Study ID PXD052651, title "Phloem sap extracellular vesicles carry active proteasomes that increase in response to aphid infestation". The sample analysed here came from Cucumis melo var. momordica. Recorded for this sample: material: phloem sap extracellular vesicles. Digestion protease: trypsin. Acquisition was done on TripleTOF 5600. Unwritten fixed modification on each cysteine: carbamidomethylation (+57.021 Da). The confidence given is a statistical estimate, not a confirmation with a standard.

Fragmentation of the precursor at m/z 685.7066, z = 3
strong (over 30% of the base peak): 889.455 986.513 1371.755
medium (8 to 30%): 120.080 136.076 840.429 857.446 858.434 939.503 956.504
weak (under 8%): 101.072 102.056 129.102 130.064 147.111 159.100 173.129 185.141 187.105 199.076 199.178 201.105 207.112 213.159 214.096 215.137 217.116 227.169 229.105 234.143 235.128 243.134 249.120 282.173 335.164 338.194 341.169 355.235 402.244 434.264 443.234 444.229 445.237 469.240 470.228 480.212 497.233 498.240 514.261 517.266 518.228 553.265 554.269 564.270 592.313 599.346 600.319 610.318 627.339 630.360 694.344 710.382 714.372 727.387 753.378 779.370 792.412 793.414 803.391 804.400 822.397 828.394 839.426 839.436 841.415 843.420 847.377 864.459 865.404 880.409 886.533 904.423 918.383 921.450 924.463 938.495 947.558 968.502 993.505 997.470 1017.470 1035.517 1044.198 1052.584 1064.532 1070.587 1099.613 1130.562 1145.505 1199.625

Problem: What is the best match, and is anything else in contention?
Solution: QTNGLITEVLPPGSVDSLSK [0.99]

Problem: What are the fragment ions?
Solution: {"147.11": "y1 +K", "234.14": "y2 +S", "434.26": "y4 +SL", "792.41": "y8", "889.46": "y9 +P", "445.24": "y9++", "986.51": "y10 +P", "1099.61": "y11 +L", "514.26": "b5", "627.34": "b6 +I", "857.45": "b8 +TE", "956.50": "b9 +V", "129.10": "y1-H2O", "217.12": "y2-NH3", "968.50": "y10-H2O", "497.23": "b5-NH3", "610.32": "b6-NH3", "710.38": "b7-H2O", "839.43": "b8-H2O", "938.50": "b9-H2O", "101.07": "a1", "599.35": "a6", "553.27": "PPGSVD internal", "102.06": "E immonium"}

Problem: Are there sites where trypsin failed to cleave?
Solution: No.

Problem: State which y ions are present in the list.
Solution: y1, y2, y4, y8, y9, y10 and y11.